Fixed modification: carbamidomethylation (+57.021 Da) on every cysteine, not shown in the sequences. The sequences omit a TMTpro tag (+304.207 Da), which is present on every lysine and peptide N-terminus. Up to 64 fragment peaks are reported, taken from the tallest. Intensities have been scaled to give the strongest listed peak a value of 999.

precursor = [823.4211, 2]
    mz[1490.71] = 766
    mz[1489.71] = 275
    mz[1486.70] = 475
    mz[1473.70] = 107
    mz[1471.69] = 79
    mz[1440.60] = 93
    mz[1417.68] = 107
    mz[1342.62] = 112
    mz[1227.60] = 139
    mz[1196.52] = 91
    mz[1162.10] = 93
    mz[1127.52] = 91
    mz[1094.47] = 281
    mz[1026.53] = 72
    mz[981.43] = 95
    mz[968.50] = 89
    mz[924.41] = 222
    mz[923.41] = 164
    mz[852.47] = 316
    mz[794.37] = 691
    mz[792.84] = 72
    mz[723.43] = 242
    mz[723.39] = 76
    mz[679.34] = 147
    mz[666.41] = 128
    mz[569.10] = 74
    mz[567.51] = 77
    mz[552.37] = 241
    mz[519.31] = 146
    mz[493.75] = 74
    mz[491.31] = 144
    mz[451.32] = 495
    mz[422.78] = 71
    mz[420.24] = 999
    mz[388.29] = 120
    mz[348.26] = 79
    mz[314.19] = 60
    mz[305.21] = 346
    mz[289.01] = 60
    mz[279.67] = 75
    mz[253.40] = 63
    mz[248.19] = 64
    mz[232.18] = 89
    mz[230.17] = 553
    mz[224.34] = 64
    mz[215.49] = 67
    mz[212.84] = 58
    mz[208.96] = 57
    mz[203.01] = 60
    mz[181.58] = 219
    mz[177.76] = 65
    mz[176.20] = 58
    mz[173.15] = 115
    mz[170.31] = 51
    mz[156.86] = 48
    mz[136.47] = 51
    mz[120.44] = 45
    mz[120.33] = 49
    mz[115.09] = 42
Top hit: DVCDEGNTK
Match probability: 99%
PTMs: only the fixed ones | Monoisotopic mass: 1644.8274 Da | Mass error: +0.1 ppm | Explained intensity: 45% | Source protein: Vitamin D-binding protein (GC, Q3MHN5) | Position in protein: 332-340 | Organism: Bos taurus
Fragment annotation:
    mz[1490.71] = 766 ?
    mz[1489.71] = 275 ?
    mz[1486.70] = 475 ?
    mz[1473.70] = 107 ?
    mz[1471.69] = 79 ?
    mz[1440.60] = 93 ?
    mz[1417.68] = 107 ?
    mz[1342.62] = 112 ?
    mz[1227.60] = 139 ?
    mz[1196.52] = 91 ?
    mz[1162.10] = 93 ?
    mz[1127.52] = 91 y7
    mz[1094.47] = 281 b7
    mz[1026.53] = 72 ?
    mz[981.43] = 95 ?
    mz[968.50] = 89 ?
    mz[924.41] = 222 ?
    mz[923.41] = 164 b5
    mz[852.47] = 316 y5
    mz[794.37] = 691 b4
    mz[792.84] = 72 ?
    mz[723.43] = 242 y4
    mz[723.39] = 76 ?
    mz[679.34] = 147 b3
    mz[666.41] = 128 y3
    mz[569.10] = 74 ?
    mz[567.51] = 77 ?
    mz[552.37] = 241 y2
    mz[519.31] = 146 b2
    mz[493.75] = 74 ?
    mz[491.31] = 144 a2
    mz[451.32] = 495 y1
    mz[422.78] = 71 ?
    mz[420.24] = 999 b1
    mz[388.29] = 120 ?
    mz[348.26] = 79 ?
    mz[314.19] = 60 ?
    mz[305.21] = 346 cleaved tag
    mz[289.01] = 60 ?
    mz[279.67] = 75 ?
    mz[253.40] = 63 ?
    mz[248.19] = 64 ?
    mz[232.18] = 89 ?
    mz[230.17] = 553 ?
    mz[224.34] = 64 ?
    mz[215.49] = 67 ?
    mz[212.84] = 58 ?
    mz[208.96] = 57 ?
    mz[203.01] = 60 ?
    mz[181.58] = 219 ?
    mz[177.76] = 65 ?
    mz[176.20] = 58 ?
    mz[173.15] = 115 ?
    mz[170.31] = 51 ?
    mz[156.86] = 48 ?
    mz[136.47] = 51 ?
    mz[120.44] = 45 ?
    mz[120.33] = 49 ?
    mz[115.09] = 42 ?

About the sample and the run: The sample under study is from Mus musculus. The sample: material: chondrocytes; extract: total protein (unenriched); fraction: 03. Digestion enzyme: trypsin. Instrument: Orbitrap Fusion Lumos.